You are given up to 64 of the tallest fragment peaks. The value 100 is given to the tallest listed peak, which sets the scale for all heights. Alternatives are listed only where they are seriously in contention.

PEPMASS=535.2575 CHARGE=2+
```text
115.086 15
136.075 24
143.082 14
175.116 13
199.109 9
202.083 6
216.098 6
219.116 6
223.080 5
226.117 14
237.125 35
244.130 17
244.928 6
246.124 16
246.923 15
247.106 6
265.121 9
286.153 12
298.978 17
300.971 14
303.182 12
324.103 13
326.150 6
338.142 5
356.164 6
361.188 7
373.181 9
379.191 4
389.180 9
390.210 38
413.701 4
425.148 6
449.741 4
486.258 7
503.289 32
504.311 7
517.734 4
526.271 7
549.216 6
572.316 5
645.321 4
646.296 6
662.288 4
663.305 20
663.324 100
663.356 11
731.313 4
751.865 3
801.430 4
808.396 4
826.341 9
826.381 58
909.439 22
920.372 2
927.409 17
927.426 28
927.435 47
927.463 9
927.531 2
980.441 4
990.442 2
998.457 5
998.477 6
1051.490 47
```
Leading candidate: AATYC[+57.0215]LSQR (prob. 99%)
Formula: C44H72N14O15S | Monoisotopic mass: 1068.5022 Da | Error: -1.7 ppm | Intensity explained: 63% | Bond coverage: 8 of 8 | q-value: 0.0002 | Precursor neutral mass: 1068.500 Da
Fragment annotation: a2 = 115.086; immonium Y = 136.075; b2 = 143.082; y1 = 175.116; internal SQ = 216.098; b3-H2O = 226.117; internal TY-CO = 237.125; b3 = 244.130; internal TY-H2O = 247.106; internal TY = 265.121; y2-NH3 = 286.153; y2 = 303.182; internal YC[+57.0215] = 324.103; y3-NH3 = 373.181; b4-H2O = 389.180; y3 = 390.210; y6++ = 413.701; internal TYC[+57.0215] = 425.148; y4-NH3 = 486.258; y4 = 503.289; b5-H2O = 549.216; y5-H2O = 645.321; y5-NH3 = 646.296; b6-H2O = 662.288; y5 = 663.324; y6 = 826.381; y7-H2O = 909.439; y7 = 927.435; y8 = 998.477

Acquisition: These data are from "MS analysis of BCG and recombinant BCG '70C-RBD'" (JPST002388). Conditions of this sample: organism: Mycobacterium bovis BCG; medium: Sauton medium; extract: SDS-PAGE gel band, in-gel trypsin digest. Enzymatic digestion was performed using trypsin. The mass spectrometer used for acquisition was TripleTOF 5600.